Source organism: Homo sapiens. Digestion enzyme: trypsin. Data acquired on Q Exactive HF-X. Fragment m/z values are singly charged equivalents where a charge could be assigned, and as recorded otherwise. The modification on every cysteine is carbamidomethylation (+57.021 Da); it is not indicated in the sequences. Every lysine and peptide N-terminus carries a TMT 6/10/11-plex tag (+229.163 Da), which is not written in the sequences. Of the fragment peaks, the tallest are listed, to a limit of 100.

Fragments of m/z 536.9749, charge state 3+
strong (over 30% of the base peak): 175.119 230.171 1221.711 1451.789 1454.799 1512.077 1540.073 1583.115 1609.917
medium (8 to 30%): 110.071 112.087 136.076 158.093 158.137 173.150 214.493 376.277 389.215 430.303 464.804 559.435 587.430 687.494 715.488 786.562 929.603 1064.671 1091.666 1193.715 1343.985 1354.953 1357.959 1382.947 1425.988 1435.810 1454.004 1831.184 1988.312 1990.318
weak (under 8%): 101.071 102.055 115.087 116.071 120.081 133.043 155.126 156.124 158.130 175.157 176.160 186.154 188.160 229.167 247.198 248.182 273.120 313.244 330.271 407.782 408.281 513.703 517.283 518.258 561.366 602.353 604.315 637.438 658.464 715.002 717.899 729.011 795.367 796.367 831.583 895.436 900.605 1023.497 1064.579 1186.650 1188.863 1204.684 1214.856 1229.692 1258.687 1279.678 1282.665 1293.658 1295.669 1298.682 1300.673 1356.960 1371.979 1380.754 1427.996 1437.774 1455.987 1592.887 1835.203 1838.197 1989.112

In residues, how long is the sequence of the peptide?
Length: 9 residues.

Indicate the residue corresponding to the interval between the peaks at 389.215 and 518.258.
A difference of 129.043 is observed; it matches glutamate (E), residue mass 129.043.

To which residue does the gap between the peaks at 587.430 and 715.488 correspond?
The distance between the peaks is 128.058, which fits the residue mass of glutamine (Q), 128.059.

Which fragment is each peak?
230.171 (whole tag), 175.119 (y1), 559.435 (a1), 715.488 (b2), 1091.666 (b5), 587.430 (b1), 687.494 (a2), 786.562 (a3), 464.804 (b4^2), 136.076 (imm. Y), 112.087 (imm. R-NH3), 158.093 (y1-NH3), 389.215 (y3), 102.055 (imm. E), 273.120 (y2-NH3), 407.782 (b3^2), 101.071 (imm. Q), 795.367 (y6), 717.899 (b8^2), 518.258 (y4)

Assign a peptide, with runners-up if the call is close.
* KQVNYEVDR (near certain)

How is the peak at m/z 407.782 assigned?
m/z 407.782 = b3^2; the first 3 residues (KQV), charge 2+.